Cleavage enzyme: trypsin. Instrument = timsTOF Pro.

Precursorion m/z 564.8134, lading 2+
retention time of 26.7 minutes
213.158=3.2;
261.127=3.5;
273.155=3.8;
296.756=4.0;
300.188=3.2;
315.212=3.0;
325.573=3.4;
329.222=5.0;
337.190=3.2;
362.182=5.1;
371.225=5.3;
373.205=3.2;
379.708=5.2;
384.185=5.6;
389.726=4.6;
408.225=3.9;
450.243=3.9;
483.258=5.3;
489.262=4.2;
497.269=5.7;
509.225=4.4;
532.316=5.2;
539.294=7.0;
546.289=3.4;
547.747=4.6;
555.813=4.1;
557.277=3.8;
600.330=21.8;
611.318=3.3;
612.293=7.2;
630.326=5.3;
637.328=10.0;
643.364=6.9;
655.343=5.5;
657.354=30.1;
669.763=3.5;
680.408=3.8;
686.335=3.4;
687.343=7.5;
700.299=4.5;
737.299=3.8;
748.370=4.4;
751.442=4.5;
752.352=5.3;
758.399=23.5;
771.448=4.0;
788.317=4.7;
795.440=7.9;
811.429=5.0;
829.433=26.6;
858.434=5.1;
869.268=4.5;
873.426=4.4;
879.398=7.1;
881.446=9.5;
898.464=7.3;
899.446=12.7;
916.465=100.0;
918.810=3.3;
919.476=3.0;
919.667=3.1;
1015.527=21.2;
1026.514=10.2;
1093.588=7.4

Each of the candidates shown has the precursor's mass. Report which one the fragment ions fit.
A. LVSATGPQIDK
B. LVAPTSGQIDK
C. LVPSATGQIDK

Candidate A. How many b and y ions does each candidate match? 9 for A, 4 for B and 3 for C.

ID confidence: firm, 99%
Peaks accounted for: y5 600.330 | y6 657.354 | y7 758.399 | y8 829.433 | y9 916.465 | y10 1015.527 | b2 213.158 | b3 300.188 | b4 371.225 | y8-H2O 811.429 | y9-H2O 898.464 | y9-NH3 899.446 | precursor-H2O++ 555.813 | int. TGPQ 384.185